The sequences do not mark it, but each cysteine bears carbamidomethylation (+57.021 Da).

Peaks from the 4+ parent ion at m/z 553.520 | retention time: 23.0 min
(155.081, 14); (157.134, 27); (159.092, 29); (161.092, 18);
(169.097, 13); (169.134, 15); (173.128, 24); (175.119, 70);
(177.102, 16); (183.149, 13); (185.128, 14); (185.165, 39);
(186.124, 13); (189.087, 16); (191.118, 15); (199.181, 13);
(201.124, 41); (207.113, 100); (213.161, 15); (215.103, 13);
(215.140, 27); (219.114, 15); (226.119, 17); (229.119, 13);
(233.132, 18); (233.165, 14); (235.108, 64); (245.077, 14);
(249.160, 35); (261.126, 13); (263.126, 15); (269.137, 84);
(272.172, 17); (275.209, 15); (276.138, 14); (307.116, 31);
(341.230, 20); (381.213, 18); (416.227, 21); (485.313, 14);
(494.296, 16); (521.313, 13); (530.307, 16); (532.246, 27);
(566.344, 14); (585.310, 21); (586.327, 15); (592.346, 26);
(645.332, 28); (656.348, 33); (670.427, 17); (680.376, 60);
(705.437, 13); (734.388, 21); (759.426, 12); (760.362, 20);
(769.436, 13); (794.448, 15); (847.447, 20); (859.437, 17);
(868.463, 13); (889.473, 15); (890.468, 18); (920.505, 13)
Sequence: YAVDNKM(ox)NVDEFLAYM(ox)KK - 90%
Matched intensity: 20%
Bonds covered: 5 of 17
Protein match: ATP citrate lyase, alpha subunit (aclA, A0A0K2G940)
Protein positions: 463-480
Species: Nitrospira moscoviensis
Precursor neutral mass: 2210.051 Da
Residues whose order the peaks leave open: Y1-A2, V3-F12, Y15-M16
Fragment annotation:
(155.081, 14) unassigned; (157.134, 27) unassigned; (159.092, 29) unassigned; (161.092, 18) unassigned;
(169.097, 13) unassigned; (169.134, 15) unassigned; (173.128, 24) unassigned; (175.119, 70) unassigned;
(177.102, 16) unassigned; (183.149, 13) unassigned; (185.128, 14) unassigned; (185.165, 39) unassigned;
(186.124, 13) unassigned; (189.087, 16) unassigned; (191.118, 15) unassigned; (199.181, 13) unassigned;
(201.124, 41) unassigned; (207.113, 100) a2; (213.161, 15) unassigned; (215.103, 13) unassigned;
(215.140, 27) unassigned; (219.114, 15) unassigned; (226.119, 17) unassigned; (229.119, 13) unassigned;
(233.132, 18) unassigned; (233.165, 14) unassigned; (235.108, 64) b2; (245.077, 14) unassigned;
(249.160, 35) unassigned; (261.126, 13) unassigned; (263.126, 15) unassigned; (269.137, 84) unassigned;
(272.172, 17) unassigned; (275.209, 15) y2; (276.138, 14) unassigned; (307.116, 31) unassigned;
(341.230, 20) unassigned; (381.213, 18) unassigned; (416.227, 21) unassigned; (485.313, 14) unassigned;
(494.296, 16) unassigned; (521.313, 13) y4-CH4SO; (530.307, 16) unassigned; (532.246, 27) unassigned;
(566.344, 14) unassigned; (585.310, 21) y4; (586.327, 15) unassigned; (592.346, 26) y5-CH4SO;
(645.332, 28) unassigned; (656.348, 33) y5; (670.427, 17) unassigned; (680.376, 60) unassigned;
(705.437, 13) y6-CH4SO; (734.388, 21) unassigned; (759.426, 12) unassigned; (760.362, 20) unassigned;
(769.436, 13) y6; (794.448, 15) unassigned; (847.447, 20) unassigned; (859.437, 17) unassigned;
(868.463, 13) unassigned; (889.473, 15) unassigned; (890.468, 18) unassigned; (920.505, 13) unassigned

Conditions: Source organism: Nitrospira moscoviensis. Sample conditions: strain: M-1; genome: NZ_CP011801.1; material: cells; medium: NOB mineral salts medium with nitrite; setting: membrane bioreactor, steady state; extract: membrane protein fraction (DDM solubilised). The peptides come from proteins digested with trypsin. Spectrometer: Q Exactive.